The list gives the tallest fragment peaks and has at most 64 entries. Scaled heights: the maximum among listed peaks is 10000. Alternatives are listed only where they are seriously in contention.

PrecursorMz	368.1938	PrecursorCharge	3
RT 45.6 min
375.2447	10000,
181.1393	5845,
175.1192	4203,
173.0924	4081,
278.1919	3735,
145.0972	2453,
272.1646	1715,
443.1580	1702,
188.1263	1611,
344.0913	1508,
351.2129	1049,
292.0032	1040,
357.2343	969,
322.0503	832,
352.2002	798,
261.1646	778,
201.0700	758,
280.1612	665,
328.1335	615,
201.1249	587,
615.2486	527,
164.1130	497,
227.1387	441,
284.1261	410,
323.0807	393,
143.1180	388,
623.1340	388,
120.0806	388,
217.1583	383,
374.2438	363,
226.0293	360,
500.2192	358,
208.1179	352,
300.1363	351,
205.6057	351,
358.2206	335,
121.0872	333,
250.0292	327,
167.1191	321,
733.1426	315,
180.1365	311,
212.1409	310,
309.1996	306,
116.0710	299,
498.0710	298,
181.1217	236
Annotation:
| m/z | ion |
|---|---|
| 181.1393 | y1 |
| 278.1919 | y2 |
| 375.2447 | y3 |
| 188.1263 | y3(2+) |
| 173.0924 | b2 |
| 272.1646 | b3 |
| 500.2192 | b4 |
| 615.2486 | b5 |
| 164.1130 | y1-17 |
| 261.1646 | y2-17 |
| 357.2343 | y3-18 |
| 358.2206 | y3-17 |
| 145.0972 | a2 |
| 300.1363 | VC[+125.0477]-28 internal |
| 328.1335 | VC[+125.0477] internal |
| 344.0913 | C[+125.0477]D internal |
| 443.1580 | VC[+125.0477]D internal |
Proposed peptide: TAVC[+125.0477]DIPPR[+6.0201] - 0.90

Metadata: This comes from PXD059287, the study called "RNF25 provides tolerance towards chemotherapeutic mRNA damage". The sample was prepared from Homo sapiens. Recorded for this sample: strain: HAP1; material: cells; dose: 5 µM; time: 4 hours; extract: diGly (ubiquitin remnant) peptide enrichment. The peptides come from proteins digested with trypsin. Instrument: Q Exactive Plus (fragmentation by HCD).